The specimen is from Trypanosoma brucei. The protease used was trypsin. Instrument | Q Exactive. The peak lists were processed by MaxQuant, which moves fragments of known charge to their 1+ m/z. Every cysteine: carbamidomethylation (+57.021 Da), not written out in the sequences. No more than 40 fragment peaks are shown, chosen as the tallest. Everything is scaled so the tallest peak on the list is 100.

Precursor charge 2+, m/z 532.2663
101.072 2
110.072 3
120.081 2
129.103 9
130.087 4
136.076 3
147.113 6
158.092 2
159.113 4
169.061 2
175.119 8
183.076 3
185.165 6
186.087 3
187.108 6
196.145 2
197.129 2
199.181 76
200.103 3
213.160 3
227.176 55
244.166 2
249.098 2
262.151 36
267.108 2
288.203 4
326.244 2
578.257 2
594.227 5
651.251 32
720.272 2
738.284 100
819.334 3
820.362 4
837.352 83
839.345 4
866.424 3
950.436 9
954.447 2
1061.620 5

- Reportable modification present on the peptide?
  No reportable modification.

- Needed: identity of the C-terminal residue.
  Arginine, written R.

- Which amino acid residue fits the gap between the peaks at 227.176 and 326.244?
  The difference is 99.068, which corresponds to valine (V), residue mass 99.068.

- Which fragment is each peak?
  175.119 -> y1 +R; 262.151 -> y2 +S; 594.227 -> y5 +GCD; 651.251 -> y6 +G; 738.284 -> y7 +S; 837.352 -> y8 +V; 950.436 -> y9 +L; 227.176 -> b2 +LL; 326.244 -> b3 +V; 158.092 -> y1-NH3; 720.272 -> y7-H2O; 819.334 -> y8-H2O; 199.181 -> a2; 159.113 -> VS-CO internal; 185.165 -> LV-CO internal; 187.108 -> VS internal; 213.160 -> LV internal

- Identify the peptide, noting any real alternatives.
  {"LLVSGGCDSR": 0.99}

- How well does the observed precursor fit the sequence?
  The m/z calculates to 532.2637, so the error is +4.9 ppm.